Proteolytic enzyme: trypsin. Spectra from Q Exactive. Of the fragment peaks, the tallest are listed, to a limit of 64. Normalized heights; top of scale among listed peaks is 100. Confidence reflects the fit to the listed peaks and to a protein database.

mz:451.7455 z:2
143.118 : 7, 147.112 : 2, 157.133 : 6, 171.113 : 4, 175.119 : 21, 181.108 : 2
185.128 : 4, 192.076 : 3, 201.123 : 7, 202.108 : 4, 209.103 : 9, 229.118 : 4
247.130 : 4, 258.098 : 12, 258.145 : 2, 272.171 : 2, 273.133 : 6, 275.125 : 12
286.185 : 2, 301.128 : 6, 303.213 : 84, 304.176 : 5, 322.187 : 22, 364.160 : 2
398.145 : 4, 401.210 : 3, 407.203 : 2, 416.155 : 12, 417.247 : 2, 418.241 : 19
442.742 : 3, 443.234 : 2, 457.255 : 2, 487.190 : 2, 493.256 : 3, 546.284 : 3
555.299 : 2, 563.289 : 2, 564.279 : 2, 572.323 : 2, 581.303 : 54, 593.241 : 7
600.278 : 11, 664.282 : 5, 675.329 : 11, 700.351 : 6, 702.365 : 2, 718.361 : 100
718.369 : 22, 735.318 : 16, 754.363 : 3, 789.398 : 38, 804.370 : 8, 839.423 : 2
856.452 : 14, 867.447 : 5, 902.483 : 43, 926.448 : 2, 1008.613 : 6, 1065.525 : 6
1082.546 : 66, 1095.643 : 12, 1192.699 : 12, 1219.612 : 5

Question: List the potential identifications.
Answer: LAHYS(+27.99)KR
Confidence: fairly high
Alternatives: n/a

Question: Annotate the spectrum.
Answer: 157.133 [a2], 175.119 [y1], 181.108 [internal-AH-CO], 185.128 [b2], 209.103 [internal-AH], 273.133 [internal-HY-CO], 286.185 [y2-NH3], 301.128 [internal-HY], 303.213 [y2], 304.176 [b3-H2O], 322.187 [b3], 398.145 [internal-HYS(+27.99)-H2O], 401.210 [y3-NH3], 416.155 [internal-HYS(+27.99)], 418.241 [y3], 442.742 [precursor-H2O++], 443.234 [precursor-NH3++], 487.190 [internal-AHYS(+27.99)], 563.289 [y4-H2O], 564.279 [y4-NH3], 581.303 [y4], 600.278 [b5], 700.351 [y5-H2O], 718.361 [y5], 789.398 [y6], 902.483 [precursor]

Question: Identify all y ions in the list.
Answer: y1, y2, y3, y4, y5 and y6.

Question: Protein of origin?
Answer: Histone H2B type 1-A (H2BC1, Q96A08), residues 82 to 88.

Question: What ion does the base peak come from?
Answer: The ion at m/z 718.361 is y5, corresponding to the last 5 residues (HYSKR), charge 1+.

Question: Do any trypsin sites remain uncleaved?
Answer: 1 skipped, after K6.